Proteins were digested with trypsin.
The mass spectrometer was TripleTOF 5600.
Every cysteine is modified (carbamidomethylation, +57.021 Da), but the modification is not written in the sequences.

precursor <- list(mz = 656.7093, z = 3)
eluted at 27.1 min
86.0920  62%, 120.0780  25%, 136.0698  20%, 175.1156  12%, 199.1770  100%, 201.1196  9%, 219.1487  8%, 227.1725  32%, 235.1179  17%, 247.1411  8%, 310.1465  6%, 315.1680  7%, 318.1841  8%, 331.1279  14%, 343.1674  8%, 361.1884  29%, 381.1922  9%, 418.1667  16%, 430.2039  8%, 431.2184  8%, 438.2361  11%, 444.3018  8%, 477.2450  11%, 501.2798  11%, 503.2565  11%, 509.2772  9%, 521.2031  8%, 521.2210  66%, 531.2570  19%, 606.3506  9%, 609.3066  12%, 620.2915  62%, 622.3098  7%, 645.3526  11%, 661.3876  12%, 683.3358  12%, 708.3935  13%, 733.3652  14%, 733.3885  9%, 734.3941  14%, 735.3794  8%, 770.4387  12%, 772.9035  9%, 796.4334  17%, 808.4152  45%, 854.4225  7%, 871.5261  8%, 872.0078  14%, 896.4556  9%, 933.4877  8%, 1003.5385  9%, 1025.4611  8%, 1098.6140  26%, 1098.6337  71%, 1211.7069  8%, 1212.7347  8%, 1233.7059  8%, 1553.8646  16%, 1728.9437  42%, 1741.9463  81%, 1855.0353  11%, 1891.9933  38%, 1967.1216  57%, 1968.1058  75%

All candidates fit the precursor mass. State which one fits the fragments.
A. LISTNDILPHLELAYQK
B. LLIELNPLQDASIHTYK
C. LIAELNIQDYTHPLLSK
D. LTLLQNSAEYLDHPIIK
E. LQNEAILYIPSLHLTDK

Select A (LISTNDILPHLELAYQK). Matched b and y ions: 10 for A, 4 for B, 3 for C, 2 for D and 1 for E.

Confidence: very strong, 99%
Labelled peaks:
ion	m/z
a2	199.18
b2	227.17
internal TND	331.13
internal NDI	343.17
internal STND	418.17
y3	438.24
internal ELAY	477.25
y8²⁺	501.28
y4	509.28
y10²⁺	606.35
y6-H2O	733.39
y6-NH3	734.39
y9	1098.61
y10	1211.71
y13	1553.86
y15	1741.95
y16	1855.04
precursor	1968.11